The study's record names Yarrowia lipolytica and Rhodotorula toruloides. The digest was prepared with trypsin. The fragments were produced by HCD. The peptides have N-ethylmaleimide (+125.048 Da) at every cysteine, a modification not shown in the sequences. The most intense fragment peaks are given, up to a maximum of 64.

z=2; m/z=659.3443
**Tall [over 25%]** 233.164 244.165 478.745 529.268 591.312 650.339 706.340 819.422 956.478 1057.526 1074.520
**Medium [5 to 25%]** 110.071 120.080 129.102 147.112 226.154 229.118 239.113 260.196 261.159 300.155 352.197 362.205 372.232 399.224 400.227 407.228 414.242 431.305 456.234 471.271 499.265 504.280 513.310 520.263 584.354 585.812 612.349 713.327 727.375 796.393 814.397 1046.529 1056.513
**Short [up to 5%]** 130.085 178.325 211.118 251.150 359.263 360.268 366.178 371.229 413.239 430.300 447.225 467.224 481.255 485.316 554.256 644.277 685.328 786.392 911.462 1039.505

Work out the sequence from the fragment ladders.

The precursor, m/z 659.3443 with charge state 2+, has neutral mass 1316.674 Da.

y series, read from the C-terminus, beginning at water plus a proton (19.018):
y1 147.112: +128.094 = K
y2 244.165: +97.053 = P
y3 407.228: +163.063 = Y
y4 504.280: +97.052 = P
y5 591.312: +87.032 = S
y6 706.340: +115.028 = D
y7 819.422: +113.082 = L/I
y8 956.478: +137.056 = H
y9 1057.526: +101.048 = T
Subtract the last y ion from the whole peptide (MH+): 260.16 = perhaps F + L/I (order unknown)

b fragments, read from the N-terminus, starting with one proton (1.007):
b2 261.159: +260.152 = perhaps F + L/I (order unknown)
b3 362.205: +101.046 = T
b4 499.265: +137.060 = H
b5 612.349: +113.084 = L/I
b6 727.375: +115.026 = D
b8 911.462: +184.087 = perhaps P + S (order unknown)
b9 1074.520: +163.058 = Y
Going from the last b ion to the whole peptide (MH+ minus water): 225.15 = perhaps K + P (order unknown)

Sequence with mass gaps: {260.152}THLDSPYPK. Each L may be isoleucine.

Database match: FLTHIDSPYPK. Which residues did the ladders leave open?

FL accounts for the 260.152 gap (calc. 260.152).
Whole peptide: calculated 1316.676 Da, measured 1316.674.

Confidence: 0.99
Marked peaks: 110.071 is immonium H | 120.080 is immonium F | 129.102 is y1-H2O | 130.085 is y1-NH3 | 147.112 is y1 | 211.118 is TH-CO internal | 226.154 is y2-H2O | 229.118 is ID internal | 233.164 is a2 | 239.113 is TH internal | 244.165 is y2 | 251.150 is HI internal | 261.159 is b2 | 352.197 is LTH internal | 362.205 is b3 | 366.178 is HID internal | 407.228 is y3 | 447.225 is b8-H2O^2 | 456.234 is b8^2 | 467.224 is THID internal | 471.271 is a4 | 478.745 is y8^2 | 481.255 is b4-H2O | 499.265 is b4 | 504.280 is y4 | 520.263 is y9-H2O^2 | 529.268 is y9^2 | 584.354 is a5 | 585.812 is y10^2 | 591.312 is y5 | 612.349 is b5 | 650.339 is precursor-H2O^2 | 706.340 is y6 | 727.375 is b6 | 796.393 is b7-H2O | 819.422 is y7 | 911.462 is b8 | 956.478 is y8 | 1046.529 is a9 | 1056.513 is b9-H2O | 1057.526 is y9 | 1074.520 is b9